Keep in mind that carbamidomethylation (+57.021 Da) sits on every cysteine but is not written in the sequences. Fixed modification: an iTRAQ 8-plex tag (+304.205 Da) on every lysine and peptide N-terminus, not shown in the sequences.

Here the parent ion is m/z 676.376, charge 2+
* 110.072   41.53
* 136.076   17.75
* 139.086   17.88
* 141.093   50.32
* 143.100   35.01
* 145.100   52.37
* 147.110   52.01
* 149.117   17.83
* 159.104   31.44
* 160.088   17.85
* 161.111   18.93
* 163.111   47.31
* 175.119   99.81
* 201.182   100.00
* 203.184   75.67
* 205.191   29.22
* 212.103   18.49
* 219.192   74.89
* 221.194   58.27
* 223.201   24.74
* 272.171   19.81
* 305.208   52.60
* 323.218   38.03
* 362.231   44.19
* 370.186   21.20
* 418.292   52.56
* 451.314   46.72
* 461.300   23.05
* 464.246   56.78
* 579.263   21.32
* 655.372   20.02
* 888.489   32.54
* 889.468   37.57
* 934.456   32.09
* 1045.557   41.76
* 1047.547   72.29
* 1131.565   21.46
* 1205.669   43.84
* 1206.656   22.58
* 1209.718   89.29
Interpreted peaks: 175.119 = y1, 418.292 = b1, 464.246 = y4, 579.263 = y5, 934.456 = y8
Rank 1: LQQVDTSTR
Certainty: 98%
Competing matches: none
Mods: only the fixed ones
Chemical formula: C49[13C]7H98N17[15N]O20
Share of listed intensity explained: 16%
Bond coverage: 4 of 8
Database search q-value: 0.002
Measured neutral mass: 1350.737 Da
Peptide ends: one end was not made by the enzyme

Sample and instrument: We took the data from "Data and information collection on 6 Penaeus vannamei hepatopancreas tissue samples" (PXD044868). Taxon: Penaeus vannamei. Protease for the digest: trypsin. Analysis was carried out on Q Exactive HF.